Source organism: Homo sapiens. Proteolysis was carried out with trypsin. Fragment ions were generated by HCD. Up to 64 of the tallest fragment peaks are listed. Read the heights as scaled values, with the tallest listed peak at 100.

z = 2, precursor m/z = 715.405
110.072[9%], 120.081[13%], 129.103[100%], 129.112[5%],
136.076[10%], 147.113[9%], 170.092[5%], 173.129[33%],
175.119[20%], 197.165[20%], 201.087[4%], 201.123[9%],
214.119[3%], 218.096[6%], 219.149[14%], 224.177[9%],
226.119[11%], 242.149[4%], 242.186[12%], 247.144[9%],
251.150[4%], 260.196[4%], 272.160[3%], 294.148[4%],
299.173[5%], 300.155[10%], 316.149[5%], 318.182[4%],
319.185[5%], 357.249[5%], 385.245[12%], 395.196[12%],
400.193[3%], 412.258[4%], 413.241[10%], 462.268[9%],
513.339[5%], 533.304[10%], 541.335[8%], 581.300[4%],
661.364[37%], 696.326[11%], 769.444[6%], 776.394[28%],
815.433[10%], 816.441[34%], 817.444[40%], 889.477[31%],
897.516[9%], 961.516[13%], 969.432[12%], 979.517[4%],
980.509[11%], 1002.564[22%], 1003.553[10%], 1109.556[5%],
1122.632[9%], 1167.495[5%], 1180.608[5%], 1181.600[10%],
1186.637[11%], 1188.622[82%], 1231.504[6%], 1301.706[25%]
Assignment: KIGELLDQASVTR
Confidence: 99%
Cleavages seen: 9 of 12
Protein match: ADP-ribosylhydrolase ARH3 (ADPRS, Q9NX46)
Position in protein: 248-260
Measured neutral mass: 1428.795 Da
Fragment assignments: 129.112 = imm R; 175.119 = y1; 224.177 = b2-H2O; 242.186 = b2; 300.155 = internal-IGE; 413.241 = internal-IGEL; 462.268 = y4; 513.339 = a5; 533.304 = y5; 541.335 = b5; 661.364 = y6; 769.444 = b7; 776.394 = y7; 889.477 = y8; 1002.564 = y9; 1188.622 = y11; 1301.706 = y12